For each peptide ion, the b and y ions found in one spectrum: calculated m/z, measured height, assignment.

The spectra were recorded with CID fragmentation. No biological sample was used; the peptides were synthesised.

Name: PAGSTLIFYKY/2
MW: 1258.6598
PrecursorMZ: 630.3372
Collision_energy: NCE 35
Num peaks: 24
182.081 5 y1+
226.119 7 b3+
310.176 44 y2+
313.151 9 b4+
367.200 1 y5++
414.198 6 b5+
473.239 50 y3+
474.265 11 y7++
517.781 1 y8++
527.282 42 b6+
539.800 38 b10++
546.292 2 y9++
581.811 1 y10++
620.308 100 y4+
640.366 29 b7+
733.392 42 y5+
787.435 53 b8+
846.476 19 y6+
947.524 18 y7+
950.498 72 b9+
1034.556 9 y8+
1078.593 28 b10+
1091.577 78 y9+
1162.614 25 y10+

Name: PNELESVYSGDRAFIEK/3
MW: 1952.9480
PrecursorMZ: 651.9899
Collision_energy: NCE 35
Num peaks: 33
195.123 1 y3++
212.103 10 b2+
276.155 3 y2+
341.146 12 b3+
382.227 4 y6++
389.239 2 y3+
454.230 7 b4+
468.251 2 y8++
511.767 3 y9++
536.308 2 y4+
583.272 7 b5+
593.299 19 y10++
607.345 4 y5+
642.833 33 y11++
670.304 2 b6+
674.312 1 b12++
686.349 52 y12++
709.831 2 b13++
750.870 100 y13++
763.446 6 y6+
769.373 4 b7+
783.365 3 b14++
807.412 68 y14++
839.907 4 b15++
871.933 96 y15++
878.473 2 y7+
904.429 8 b16++
928.955 72 y16++
932.436 1 b8+
935.495 4 y8+
1022.527 3 y9+
1185.590 2 y10+
1191.516 1 b11+

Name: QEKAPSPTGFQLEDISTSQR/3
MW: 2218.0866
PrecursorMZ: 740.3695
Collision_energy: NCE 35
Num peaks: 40
258.108 2 b2+
303.178 7 y2+
386.203 2 b3+
390.210 24 y3+
420.217 2 b8++
448.727 2 b9++
457.241 3 b4+
491.257 35 y4+
522.261 8 b10++
524.767 2 y9++
554.293 2 b5+
578.289 100 y5+
586.291 24 b11++
588.796 6 y10++
641.325 7 b6+
642.833 25 b12++
662.331 4 y11++
690.841 6 y12++
691.373 29 y6+
707.354 26 b13++
764.868 15 b14++
789.892 12 y14++
806.400 46 y7+
821.410 45 b15++
833.408 2 y15++
839.426 4 b8+
864.926 23 b16++
881.934 16 y16++
896.447 1 b9+
915.449 7 b17++
917.453 11 y17++
935.443 59 y8+
958.965 5 b18++
981.500 10 y18++
1022.995 3 b19++
1043.516 5 b10+
1046.021 4 y19++
1048.527 40 y9+
1171.574 2 b11+
1176.585 7 y10+

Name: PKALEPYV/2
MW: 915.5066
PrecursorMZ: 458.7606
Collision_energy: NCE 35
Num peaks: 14
226.155 5 b2+
270.163 1 b5++
281.150 12 y2+
297.192 1 b3+
318.689 4 b6++
378.202 59 y3+
400.221 100 b7++
410.276 16 b4+
507.245 9 y4+
539.319 51 b5+
636.372 5 b6+
691.366 3 y6+
799.435 25 b7+
819.461 2 y7+

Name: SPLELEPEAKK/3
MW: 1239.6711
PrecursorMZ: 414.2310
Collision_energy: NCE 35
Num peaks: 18
147.113 2 y1+
173.626 3 y3++
185.092 11 b2+
286.674 62 y5++
298.176 6 b3+
346.245 8 y3+
351.195 1 y6++
427.219 11 b4+
472.258 15 y8++
475.287 5 y4+
528.800 100 y9++
540.303 23 b5+
547.790 2 b10++
572.340 46 y5+
577.327 13 y10++
669.345 21 b6+
701.383 2 y6+
814.467 4 y7+

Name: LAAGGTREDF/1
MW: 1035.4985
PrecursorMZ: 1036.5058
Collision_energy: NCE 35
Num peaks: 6
627.357 5 b7+
756.400 6 b8+
781.348 3 y7+
852.385 3 y8+
871.427 100 b9+
923.422 1 y9+

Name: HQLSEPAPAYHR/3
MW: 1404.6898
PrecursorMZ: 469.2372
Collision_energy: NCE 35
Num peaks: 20
175.119 1 y1+
266.125 2 b2+
312.178 2 y2+
322.169 100 y5++
346.672 18 b6++
379.209 2 b3+
382.190 11 b7++
406.214 13 y7++
430.717 3 b8++
475.241 8 y3+
546.278 7 y4+
547.767 2 b10++
570.793 3 y10++
595.283 38 b5+
616.296 1 b11++
634.823 2 y11++
643.331 51 y5+
714.368 1 y6+
763.373 33 b7+
811.421 2 y7+

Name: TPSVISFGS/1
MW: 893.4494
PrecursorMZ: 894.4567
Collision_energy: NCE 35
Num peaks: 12
286.140 2 b3+
310.140 4 y3+
385.208 21 b4+
397.172 43 y4+
498.292 100 b5+
510.256 28 y5+
585.324 51 b6+
609.324 15 y6+
696.356 96 y7+
732.393 92 b7+
789.414 60 b8+
793.409 4 y8+

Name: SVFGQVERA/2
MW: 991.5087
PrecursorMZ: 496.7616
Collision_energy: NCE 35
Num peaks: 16
187.108 12 b2+
246.156 8 y2+
301.666 4 y5++
334.176 8 b3+
375.199 14 y3+
391.198 3 b4+
403.711 100 y7++
452.238 70 b8++
453.246 32 y8++
474.267 41 y4+
519.256 4 b5+
602.326 7 y5+
618.325 6 b6+
659.347 25 y6+
747.367 5 b7+
806.416 57 y7+